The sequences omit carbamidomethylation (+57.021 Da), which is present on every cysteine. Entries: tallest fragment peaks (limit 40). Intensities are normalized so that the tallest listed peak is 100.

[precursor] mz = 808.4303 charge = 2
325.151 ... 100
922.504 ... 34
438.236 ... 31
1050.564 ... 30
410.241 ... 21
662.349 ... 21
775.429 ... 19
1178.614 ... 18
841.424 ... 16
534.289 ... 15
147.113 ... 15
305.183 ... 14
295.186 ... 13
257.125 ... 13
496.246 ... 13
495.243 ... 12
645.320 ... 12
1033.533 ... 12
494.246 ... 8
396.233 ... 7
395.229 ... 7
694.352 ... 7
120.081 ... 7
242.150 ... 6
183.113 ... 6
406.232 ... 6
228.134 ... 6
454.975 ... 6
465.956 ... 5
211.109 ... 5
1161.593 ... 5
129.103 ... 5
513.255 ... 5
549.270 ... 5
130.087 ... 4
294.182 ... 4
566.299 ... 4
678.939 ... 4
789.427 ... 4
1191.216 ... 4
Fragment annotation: 120.081 is imm(F), 129.103 is y1-18, 130.087 is y1-17, 147.113 is y1, 183.113 is a2, 211.109 is b2, 228.134 is internal NL, 242.150 is internal LQ, 257.125 is internal QQ, 305.183 is y3, 325.151 is b3, 406.232 is y4, 410.241 is a4, 438.236 is b4, 534.289 is y5, 549.270 is b5-17, 566.299 is b5, 645.320 is y6-17, 662.349 is y6, 694.352 is b6, 775.429 is y7, 841.424 is b7, 922.504 is y8, 1033.533 is y9-17, 1050.564 is y9, 1161.593 is y10-17, 1178.614 is y10
Possible identities: {"[Gln->pyro-Glu]-QVNLQQFIQQTGTK": "confident"}
Precursor mass error: +5.9 ppm | Explained intensity: 82% | Organism: Homo sapiens | Residues the ladder does not order: Q1-V2, G12-T13

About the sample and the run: The origin of the sample is Homo sapiens. The sample: strain: HEK293T; material: cells; method: Q Exactive, data-dependent MS/MS. Digestion was done with trypsin. Note that fragmentation was by HCD.